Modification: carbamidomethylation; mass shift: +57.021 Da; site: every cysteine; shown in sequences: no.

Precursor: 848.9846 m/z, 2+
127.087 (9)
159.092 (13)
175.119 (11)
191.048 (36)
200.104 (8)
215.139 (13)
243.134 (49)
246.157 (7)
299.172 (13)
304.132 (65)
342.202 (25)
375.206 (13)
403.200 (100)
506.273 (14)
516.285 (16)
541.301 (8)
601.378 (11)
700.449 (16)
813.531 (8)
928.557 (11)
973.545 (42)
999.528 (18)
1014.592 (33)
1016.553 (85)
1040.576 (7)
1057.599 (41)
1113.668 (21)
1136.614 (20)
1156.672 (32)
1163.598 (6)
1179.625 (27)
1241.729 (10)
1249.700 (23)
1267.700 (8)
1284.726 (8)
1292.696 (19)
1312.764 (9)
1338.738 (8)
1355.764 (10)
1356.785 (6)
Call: IEVAQVEDIVAK[Carbamyl]IAR (moderate)
Observed mass: 1695.955 Da
Fragment ions:
243.13 b2
1057.60 y9
1156.67 y10
342.20 b3
700.45 y6
215.14 a2
299.17 internal VAQ
928.56 y8
175.12 y1
601.38 y5
1355.76 y12
813.53 y7
1338.74 b12
1284.73 y11
1267.70 y11-NH3
541.30 b5
246.16 y2
1040.58 y9-NH3

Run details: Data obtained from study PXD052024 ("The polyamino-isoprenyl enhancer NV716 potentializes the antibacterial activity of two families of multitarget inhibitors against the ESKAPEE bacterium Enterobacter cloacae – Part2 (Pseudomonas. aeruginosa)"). The sample material stems from Pseudomonas aeruginosa BWHPSA046. Sample conditions: strain: PAO1; material: total cell lysate; extract: streptavidin enrichment of desthiobiotin-clicked proteins. The peptides result from digestion with trypsin. These spectra were measured on Q Exactive Plus. These are deconvoluted peaks, so an ion of higher charge, the precursor included, can appear at its 1+ m/z.